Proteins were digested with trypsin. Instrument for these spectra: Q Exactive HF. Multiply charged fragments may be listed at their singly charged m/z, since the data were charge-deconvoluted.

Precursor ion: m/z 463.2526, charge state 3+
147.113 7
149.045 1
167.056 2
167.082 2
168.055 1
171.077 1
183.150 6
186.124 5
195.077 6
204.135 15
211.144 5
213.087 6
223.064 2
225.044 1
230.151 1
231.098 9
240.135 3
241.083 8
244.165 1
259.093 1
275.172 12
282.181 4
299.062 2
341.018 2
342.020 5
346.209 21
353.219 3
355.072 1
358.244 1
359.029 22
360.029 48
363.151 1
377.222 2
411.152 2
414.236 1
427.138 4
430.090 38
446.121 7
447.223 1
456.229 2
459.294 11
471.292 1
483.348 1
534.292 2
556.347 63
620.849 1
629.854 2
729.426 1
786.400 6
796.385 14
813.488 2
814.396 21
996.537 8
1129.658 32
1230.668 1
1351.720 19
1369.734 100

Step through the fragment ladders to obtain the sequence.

The neutral mass calculated from the precursor m/z 463.2526 and charge 3+ is 1386.736 Da.

y series, read from the C-terminus, beginning at water plus a proton (19.018):
y1 147.113: +128.095 = K
y2 204.135: +57.022 = G
y3 275.172: +71.037 = A
y4 346.209: +71.037 = A
y5 459.294: +113.085 = L/I
y6 556.347: +97.053 = P
y8 813.488: +257.141 = a gap that fits E + K, or R + T (order open)
y ion 1129.658: +316.170 = an unassigned stretch
From the last y ion to the whole peptide (MH+): 258.09 = maybe E + E

Putting the steps together: <258.09><316.170><257.141>PLAAGK. This is not a full sequence. Mass does not tell L from I, so L stands for either.

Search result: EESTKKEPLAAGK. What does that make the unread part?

Gap 258.09 -> EE (258.085)
Gap 316.170 -> STK (316.175)
Gap 257.141 -> KE (257.138)
Whole peptide: calculated 1386.735 Da, measured 1386.736.

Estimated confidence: secure
Peak labels: 556.35 is y6, 1129.66 is y11, 346.21 is y4, 814.40 is b7-H2O, 204.14 is y2, 275.17 is y3, 459.29 is y5, 231.10 is a2, 241.08 is b2-H2O, 147.11 is y1, 186.12 is y2-H2O, 282.18 is internal PLA, 353.22 is internal PLAA, 813.49 is y8, 629.85 is y12 2+, 377.22 is y11 3+, 456.23 is b8-H2O 2+, 471.29 is y9 2+, 230.15 is y5 2+, 259.09 is b2, 358.24 is internal TKK, 620.85 is y12-H2O 2+